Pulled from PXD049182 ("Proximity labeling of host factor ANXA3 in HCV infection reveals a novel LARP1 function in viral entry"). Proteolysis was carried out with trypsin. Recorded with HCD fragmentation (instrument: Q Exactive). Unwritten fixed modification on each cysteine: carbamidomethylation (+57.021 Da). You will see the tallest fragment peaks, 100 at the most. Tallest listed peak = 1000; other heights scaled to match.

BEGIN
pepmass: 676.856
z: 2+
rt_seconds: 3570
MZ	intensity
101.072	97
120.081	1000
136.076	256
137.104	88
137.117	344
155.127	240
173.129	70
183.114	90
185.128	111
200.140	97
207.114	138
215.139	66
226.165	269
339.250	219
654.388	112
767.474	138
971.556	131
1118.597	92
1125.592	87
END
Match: FSM(ox)GFIDSIIAK(+8)
Est. probability: 0.99
Modified residues: oxidation on M3 and a heavy SILAC label on K12; Theoretical neutral mass: 1351.6937 Da; Share of listed intensity explained: 77%; Cleavages seen: 7 of 11; Neutral mass: 1351.697 Da
Peak identities: 120.081 (F immonium), 137.117 (y1-18), 226.165 (y2), 155.127 (y1), 339.250 (y3), 767.474 (y7), 207.114 (a2), 971.556 (y9), 654.388 (y6), 185.128 (internal-IA), 1118.597 (y10)